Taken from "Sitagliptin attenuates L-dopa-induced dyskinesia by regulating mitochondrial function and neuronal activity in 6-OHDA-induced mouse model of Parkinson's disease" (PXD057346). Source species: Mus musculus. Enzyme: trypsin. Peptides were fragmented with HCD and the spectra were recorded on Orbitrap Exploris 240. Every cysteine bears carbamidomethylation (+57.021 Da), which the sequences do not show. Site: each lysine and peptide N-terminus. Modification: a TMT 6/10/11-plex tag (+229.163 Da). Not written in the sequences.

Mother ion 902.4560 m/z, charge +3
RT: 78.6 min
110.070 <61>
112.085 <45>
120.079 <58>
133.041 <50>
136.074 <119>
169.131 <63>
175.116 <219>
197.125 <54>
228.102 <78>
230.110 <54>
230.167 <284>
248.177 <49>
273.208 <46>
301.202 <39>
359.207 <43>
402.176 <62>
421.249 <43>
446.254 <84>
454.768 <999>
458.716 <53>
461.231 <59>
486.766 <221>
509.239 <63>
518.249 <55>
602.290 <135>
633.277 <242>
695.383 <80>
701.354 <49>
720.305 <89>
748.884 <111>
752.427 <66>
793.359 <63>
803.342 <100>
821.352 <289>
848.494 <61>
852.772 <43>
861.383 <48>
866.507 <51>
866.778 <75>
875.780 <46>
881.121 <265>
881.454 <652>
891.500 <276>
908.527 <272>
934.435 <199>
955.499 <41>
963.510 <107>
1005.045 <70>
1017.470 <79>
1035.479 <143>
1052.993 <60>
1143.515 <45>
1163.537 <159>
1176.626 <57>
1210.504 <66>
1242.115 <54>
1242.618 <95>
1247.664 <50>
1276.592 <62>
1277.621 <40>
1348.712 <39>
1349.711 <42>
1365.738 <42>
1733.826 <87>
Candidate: ACGDSTLTQITAGLDPVGRIQM[Oxidation]R
Posterior probability: 0.99
Modified residues: oxidation on M22 | Calculated mass: 2704.3839 Da | Matched intensity: 64% | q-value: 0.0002 | Taxon: Mus musculus | Observed mass: 2704.346 Da
Identified fragments:
ion	m/z
y(1)	175.116
y(8)^2	486.766
b(1)	301.202
b(2)	461.231
b(3)	518.249
b(4)	633.277
b(5)	720.305
b(6)	821.352
b(7)	934.435
b(8)	1035.479
b(9)	1163.537
b(15)	1733.826
y(8)-64	908.527
y(8)-17	955.499
y(8)-64^2	454.768
y(13)-64	1365.738
b(6)-18	803.342
b(8)-18	1017.470
a(1)	273.208
a(6)	793.359
p-64^3	881.121
internal TAG	230.110
immonium R-17	112.085
immonium C(cam)	133.041
intact tag	230.167
p-64^3 M+1	881.454
Further peaks fit a co-eluting peptide: EAGDVCYADVYRDGTGVVEFVR (3+), giving y(3) 421.249, b(4) 602.290, b(5) 701.354, b(6) 861.383, y(9) 963.510, b(9) 1210.504